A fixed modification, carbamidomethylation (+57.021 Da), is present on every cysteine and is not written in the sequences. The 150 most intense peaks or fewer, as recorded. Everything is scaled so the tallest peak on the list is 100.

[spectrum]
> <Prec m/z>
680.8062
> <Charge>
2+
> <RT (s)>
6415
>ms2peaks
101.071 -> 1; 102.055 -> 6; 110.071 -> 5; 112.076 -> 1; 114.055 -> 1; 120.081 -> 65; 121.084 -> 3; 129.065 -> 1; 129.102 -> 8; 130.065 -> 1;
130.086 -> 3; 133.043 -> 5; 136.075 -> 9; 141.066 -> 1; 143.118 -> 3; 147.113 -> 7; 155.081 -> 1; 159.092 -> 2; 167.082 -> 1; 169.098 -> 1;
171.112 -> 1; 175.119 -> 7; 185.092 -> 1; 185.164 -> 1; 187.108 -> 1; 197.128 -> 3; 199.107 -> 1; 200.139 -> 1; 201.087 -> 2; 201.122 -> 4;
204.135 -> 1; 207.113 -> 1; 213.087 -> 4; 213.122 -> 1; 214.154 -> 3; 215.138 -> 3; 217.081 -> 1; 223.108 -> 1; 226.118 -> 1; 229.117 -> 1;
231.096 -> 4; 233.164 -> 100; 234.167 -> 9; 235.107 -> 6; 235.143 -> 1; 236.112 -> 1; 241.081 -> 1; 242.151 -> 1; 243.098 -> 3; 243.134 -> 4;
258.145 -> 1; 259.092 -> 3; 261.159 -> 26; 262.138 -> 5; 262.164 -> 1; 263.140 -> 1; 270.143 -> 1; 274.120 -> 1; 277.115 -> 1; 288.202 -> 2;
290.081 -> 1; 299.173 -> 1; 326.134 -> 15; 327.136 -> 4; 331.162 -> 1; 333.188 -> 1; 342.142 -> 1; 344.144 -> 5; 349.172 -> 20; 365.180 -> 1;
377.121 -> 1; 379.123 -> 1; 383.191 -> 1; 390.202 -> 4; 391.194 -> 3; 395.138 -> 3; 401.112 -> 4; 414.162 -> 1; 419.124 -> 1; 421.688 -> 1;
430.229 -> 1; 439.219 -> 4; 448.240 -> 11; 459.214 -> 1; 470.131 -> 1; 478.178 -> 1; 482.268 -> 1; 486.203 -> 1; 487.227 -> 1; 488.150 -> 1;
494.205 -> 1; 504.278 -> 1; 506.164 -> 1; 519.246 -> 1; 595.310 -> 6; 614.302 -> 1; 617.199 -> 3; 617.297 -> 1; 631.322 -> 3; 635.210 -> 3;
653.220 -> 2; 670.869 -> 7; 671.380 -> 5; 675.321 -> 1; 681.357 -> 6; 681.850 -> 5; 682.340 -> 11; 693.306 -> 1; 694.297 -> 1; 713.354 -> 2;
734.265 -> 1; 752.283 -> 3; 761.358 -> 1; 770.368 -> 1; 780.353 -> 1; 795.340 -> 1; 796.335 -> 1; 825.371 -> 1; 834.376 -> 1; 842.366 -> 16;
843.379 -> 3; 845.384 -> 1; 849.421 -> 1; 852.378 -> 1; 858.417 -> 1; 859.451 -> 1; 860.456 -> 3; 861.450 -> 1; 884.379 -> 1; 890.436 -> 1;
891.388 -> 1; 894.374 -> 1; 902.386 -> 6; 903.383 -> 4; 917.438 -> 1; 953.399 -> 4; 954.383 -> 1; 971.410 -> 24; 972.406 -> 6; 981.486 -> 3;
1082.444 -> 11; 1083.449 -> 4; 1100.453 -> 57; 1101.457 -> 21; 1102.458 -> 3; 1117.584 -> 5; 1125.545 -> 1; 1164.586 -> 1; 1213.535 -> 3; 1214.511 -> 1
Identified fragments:
102.055: E immonium
120.081: F immonium
121.084: F immonium isotope
129.102: y1-H2O
130.086: y1-NH3
133.043: C(cam) immonium
147.113: y1
169.098: int. VS-H2O
187.108: int. VS
207.113: int. SF-CO
215.138: int. IE-CO
231.096: int. EE-CO
233.164: a2
234.167: a2 isotope
235.107: int. SF
236.112: int. SF isotope
241.081: int. EE-H2O
243.134: int. IE
259.092: int. EE
261.159: b2
262.138: y2
262.164: b2 isotope
263.140: y2 isotope
290.081: int. EC
331.162: y3-H2O
349.172: y3
390.202: b3
395.138: int. CSF
401.112: int. EEC-H2O
419.124: int. EEC
421.688: y7++
430.229: y4-H2O
448.240: y4
486.203: y8++
494.205: int. CSFV
519.246: b4
595.310: y5
842.366: y7
953.399: y8-H2O
954.383: y8-NH3
971.410: y8
972.406: y8 isotope
1082.444: y9-H2O
1083.449: y9-H2O isotope
1100.453: y9
1101.457: y9 isotope
1102.458: y9 2nd isotope
1213.535: y10
1214.511: b10
Top hit: FIEECSFVSDK
Match confidence: confident
PTMs: only the fixed ones | Formula: C60H89N13O21S | Theoretical neutral mass: 1359.6017 Da | Precursor mass error: -2.8 ppm | Measured neutral mass: 1359.598 Da | Order not fixed by the main ion series: C5-S6

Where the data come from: In terms of species, the sample is from Homo sapiens. Recorded for this sample: material: colorectal tissue, microdissected cells (FFPE); clinical group: normal mucosa. The digestion used trypsin. Fragment ions were generated by HCD.